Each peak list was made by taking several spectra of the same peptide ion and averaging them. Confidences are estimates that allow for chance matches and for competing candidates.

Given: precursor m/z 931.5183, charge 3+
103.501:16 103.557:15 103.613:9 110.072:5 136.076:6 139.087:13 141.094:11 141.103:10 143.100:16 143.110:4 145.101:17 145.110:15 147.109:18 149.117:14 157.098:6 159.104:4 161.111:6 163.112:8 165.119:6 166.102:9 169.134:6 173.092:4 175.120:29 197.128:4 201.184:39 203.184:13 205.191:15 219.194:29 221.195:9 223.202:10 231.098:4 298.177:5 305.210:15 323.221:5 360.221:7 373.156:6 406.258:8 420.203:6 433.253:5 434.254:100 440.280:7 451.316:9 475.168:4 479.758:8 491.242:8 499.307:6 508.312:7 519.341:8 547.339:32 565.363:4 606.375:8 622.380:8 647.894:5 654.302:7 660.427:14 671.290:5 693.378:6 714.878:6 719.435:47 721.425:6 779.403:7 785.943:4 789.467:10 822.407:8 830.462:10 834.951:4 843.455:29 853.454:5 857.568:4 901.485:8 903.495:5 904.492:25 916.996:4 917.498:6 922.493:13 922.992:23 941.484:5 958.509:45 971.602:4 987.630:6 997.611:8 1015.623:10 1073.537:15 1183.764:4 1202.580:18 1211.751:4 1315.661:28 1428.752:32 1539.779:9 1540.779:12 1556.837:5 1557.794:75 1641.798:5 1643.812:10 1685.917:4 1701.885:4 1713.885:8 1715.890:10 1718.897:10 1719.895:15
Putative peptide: [iTRAQ8plex]-RVTPVGTPVTEEDFLQPGNK[iTRAQ8plex] 0.99
Chemical formula: C110[13C]14H202N32[15N]2O38; Matched intensity: 18%; Bonds covered: 11 of 19; Taxon: Escherichia coli; Order not shown by the fragments: R1-V5, G6-T7, P8-V9, T10-E11, L15-Q16
Fragment annotation: 719.435 (y4), 843.455 (b13^2+), 305.210 (whole tag), 830.462 (y5-NH3), 1015.623 (b7), 451.316 (y1), 606.375 (b9^2+), 622.380 (y3), 997.611 (b7-H2O), 508.312 (b7^2+), 360.221 (y4^2+), 721.425 (b11^2+), 917.498 (b14^2+ isotope), 987.630 (a7), 499.307 (b7-H2O^2+), 647.894 (b10-H2O^2+), 1183.764 (a9), 834.951 (b13-NH3^2+), 1685.917 (b13), 916.996 (b14^2+), 1211.751 (b9), 565.363 (y2), 785.943 (b12^2+), 857.568 (b5)

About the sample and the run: Sample organism: Escherichia coli. These are HCD spectra.